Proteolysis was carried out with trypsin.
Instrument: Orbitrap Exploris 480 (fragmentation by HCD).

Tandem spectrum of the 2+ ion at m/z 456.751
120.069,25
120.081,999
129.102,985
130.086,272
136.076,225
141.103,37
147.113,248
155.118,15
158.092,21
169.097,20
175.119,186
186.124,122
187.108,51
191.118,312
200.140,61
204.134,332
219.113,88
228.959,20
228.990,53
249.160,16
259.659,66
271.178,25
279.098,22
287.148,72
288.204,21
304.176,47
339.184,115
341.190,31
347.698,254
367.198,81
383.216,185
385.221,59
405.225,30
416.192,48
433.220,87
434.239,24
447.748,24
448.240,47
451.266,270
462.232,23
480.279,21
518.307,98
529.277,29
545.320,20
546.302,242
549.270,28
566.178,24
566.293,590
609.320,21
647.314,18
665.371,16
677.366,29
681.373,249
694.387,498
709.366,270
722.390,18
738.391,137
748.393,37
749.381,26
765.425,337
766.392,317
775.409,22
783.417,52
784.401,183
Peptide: unknown